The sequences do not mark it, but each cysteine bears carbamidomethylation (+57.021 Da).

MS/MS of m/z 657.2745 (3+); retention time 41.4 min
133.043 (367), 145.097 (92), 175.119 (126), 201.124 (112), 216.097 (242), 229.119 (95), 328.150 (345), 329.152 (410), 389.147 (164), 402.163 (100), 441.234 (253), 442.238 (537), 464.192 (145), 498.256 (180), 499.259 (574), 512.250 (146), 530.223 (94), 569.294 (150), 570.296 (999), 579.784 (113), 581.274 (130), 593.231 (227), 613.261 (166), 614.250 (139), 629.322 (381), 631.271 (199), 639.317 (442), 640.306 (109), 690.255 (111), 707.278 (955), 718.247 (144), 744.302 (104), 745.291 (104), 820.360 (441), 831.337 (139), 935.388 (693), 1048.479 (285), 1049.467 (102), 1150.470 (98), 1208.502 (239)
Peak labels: 133.043 -> Imm-C(cam), 175.119 -> y1, 201.124 -> internal-LD-CO, 216.097 -> b2, 229.119 -> internal-LD, 389.147 -> internal-CLD, 402.163 -> b4, 464.192 -> y3, 530.223 -> b5, 593.231 -> y4, 613.261 -> b6-H2O, 631.271 -> b6, 690.255 -> y5-NH3, 707.278 -> y5, 744.302 -> b7-H2O, 745.291 -> b7-NH3, 820.360 -> y6, 935.388 -> y7, 1048.479 -> y8, 1208.502 -> y9
Putative peptide: TNADQTMCLDINECER (99%)
Modified residues: only the fixed ones | Formula: C75H124N24O32S3 | Precursor error: +2.1 ppm | Explained intensity: 48% | Bond coverage: 12 of 15 | Species: Rattus norvegicus | Precursor neutral mass: 1968.802 Da | Order not shown by the fragments: T1-N2, A3-D4, C14-E15

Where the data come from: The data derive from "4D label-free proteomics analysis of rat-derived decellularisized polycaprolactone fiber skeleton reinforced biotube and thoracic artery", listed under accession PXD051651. Biological source: Rattus norvegicus. Experimental condition: material: decellularized polycaprolactone fiber reinforced biotube. Protease for the digest: trypsin. Tandem mass spectra were obtained on Orbitrap Fusion by means of HCD fragmentation.